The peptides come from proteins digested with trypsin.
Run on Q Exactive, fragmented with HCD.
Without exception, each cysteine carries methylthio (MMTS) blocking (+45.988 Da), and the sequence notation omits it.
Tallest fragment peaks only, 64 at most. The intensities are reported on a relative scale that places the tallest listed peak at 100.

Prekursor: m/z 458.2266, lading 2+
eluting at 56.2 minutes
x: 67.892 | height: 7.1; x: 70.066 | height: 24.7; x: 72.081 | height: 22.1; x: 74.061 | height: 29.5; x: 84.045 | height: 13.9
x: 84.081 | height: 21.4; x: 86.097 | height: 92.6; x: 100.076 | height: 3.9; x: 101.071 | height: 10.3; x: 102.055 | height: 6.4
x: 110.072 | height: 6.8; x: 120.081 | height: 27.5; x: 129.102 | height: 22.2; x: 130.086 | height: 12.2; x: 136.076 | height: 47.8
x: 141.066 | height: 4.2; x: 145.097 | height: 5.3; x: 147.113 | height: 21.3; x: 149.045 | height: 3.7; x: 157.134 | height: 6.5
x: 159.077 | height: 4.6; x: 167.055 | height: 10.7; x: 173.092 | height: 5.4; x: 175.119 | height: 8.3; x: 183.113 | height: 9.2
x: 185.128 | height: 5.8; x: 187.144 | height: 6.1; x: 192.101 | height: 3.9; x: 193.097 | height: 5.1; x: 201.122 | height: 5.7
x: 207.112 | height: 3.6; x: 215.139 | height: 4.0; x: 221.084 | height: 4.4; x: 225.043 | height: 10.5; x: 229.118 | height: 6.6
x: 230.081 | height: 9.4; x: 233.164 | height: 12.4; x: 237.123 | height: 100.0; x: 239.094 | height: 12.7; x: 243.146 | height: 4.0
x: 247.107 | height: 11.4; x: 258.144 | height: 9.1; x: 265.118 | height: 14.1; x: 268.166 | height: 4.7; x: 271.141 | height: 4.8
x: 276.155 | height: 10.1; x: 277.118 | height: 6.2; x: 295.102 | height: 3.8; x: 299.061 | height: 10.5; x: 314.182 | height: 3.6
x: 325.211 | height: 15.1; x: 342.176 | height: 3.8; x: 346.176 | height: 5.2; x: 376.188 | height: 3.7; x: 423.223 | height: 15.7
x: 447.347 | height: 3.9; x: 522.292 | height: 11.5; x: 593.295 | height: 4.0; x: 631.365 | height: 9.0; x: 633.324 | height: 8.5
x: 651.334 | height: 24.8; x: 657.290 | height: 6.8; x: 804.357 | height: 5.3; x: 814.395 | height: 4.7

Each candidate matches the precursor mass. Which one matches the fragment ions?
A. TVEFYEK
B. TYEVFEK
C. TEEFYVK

Best fit: B
Matching the b and y ions to the spectrum gives 4 for A, 7 for B and 2 for C.

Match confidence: almost certain, 99%
Fragment ions: immonium V 72.081 | a1 74.061 | immonium E-H2O 84.045 | immonium K-NH3 84.081 | immonium E 102.055 | immonium F 120.081 | y1-H2O 129.102 | y1-NH3 130.086 | immonium Y 136.076 | y1 147.113 | internal-EV-CO 201.122 | internal-EV 229.118 | a2 237.123 | b2-H2O 247.107 | y2-H2O 258.144 | b2 265.118 | y2 276.155 | internal-FE 277.118 | internal-EVF 376.188 | y3 423.223 | y4 522.292 | y5-H2O 633.324 | y5 651.334 | y6 814.395